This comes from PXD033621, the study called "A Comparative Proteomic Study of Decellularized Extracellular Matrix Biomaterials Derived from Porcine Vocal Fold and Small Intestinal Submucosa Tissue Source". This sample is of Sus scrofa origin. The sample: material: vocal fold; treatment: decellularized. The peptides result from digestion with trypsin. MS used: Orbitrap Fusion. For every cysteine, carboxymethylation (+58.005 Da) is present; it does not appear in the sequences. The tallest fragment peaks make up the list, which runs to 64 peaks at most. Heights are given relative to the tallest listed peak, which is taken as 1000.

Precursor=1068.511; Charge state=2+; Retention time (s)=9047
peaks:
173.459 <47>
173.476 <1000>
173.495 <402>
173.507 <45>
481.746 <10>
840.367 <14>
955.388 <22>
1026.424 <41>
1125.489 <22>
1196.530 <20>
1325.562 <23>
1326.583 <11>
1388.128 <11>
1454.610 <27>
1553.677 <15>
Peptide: ILLDQVEEAVADFDECIR, 0.90
Formula: C92H146N22O34S | Intensity explained: 11% | Bonds covered: 8 of 17 | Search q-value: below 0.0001 | Residues the ladder does not order: I1-Q5, F13-R18
Fragment matches:
y6 840.367
y7 955.388
y8 1026.424
y9 1125.489
y10 1196.530
y11 1325.562
y12 1454.610
y13 1553.677